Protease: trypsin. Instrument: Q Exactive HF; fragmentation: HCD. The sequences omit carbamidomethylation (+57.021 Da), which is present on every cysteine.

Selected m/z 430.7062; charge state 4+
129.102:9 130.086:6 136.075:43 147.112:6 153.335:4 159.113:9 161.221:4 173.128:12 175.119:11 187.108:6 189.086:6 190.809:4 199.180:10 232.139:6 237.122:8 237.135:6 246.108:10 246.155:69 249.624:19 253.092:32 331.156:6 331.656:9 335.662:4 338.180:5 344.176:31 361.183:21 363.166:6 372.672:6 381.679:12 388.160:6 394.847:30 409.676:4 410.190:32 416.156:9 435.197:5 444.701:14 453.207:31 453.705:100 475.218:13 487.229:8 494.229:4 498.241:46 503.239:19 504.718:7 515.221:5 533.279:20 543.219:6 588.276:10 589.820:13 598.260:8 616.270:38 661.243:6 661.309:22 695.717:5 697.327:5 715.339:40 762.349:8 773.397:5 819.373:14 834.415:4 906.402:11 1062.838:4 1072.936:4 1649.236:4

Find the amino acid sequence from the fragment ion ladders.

Precursor (4+) at m/z 430.7062: neutral mass 1718.796 Da.

The y series goes from the C-terminus, and its starting value is water plus a proton (19.018):
y1 175.119: +156.101 = R
y2 246.155: +71.036 = A
y3 361.183: +115.028 = D
y4 498.241: +137.058 = H
y5 661.309: +163.068 = Y
y6 762.349: +101.040 = T
y7 819.373: +57.024 = G
y8 906.402: +87.029 = S
From the final y ion to the whole peptide (MH+): 813.40 = residues left unassigned

b ladder, read from the N-terminal end, beginning with a proton (1.007):
b 338.180: +337.173 = residues left unassigned
b 453.207: +115.027 = D
b 616.270: +163.063 = Y
b 715.339: +99.069 = V

Joining the ladders at b 715.339 and y 906.402: 99.07 = V

Together the steps give [337.173]DYVVSGTYHDAR, with each open stretch written as its mass.

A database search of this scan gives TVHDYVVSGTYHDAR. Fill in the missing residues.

Gap 337.173 -> TVH (337.175)
Total: 1718.801 Da calculated, 1718.796 Da from the precursor.

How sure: 99%
Peak assignments: y1 = 175.119, y2 = 246.155, y3 = 361.183, y4 = 498.241, y4^2+ = 249.624, y5 = 661.309, y5^2+ = 331.156, y6 = 762.349, y6^2+ = 381.679, y7 = 819.373, y7^2+ = 410.190, y8 = 906.402, y8^2+ = 453.705, y9^2+ = 503.239, b3 = 338.180, b4 = 453.207, b5 = 616.270, b6 = 715.339, y6-18^2+ = 372.672, y8-18^2+ = 444.701, y9-18^2+ = 494.229, b4-18 = 435.197, b5-18 = 598.260, b6-18 = 697.327, a2 = 173.128, a5 = 588.276, int. VS-28 = 159.113, int. VS = 187.108, int. VH = 237.135, int. SGT = 246.108, int. HD = 253.092, int. HDY = 416.156, int. VHDY = 515.221, immonium Y = 136.075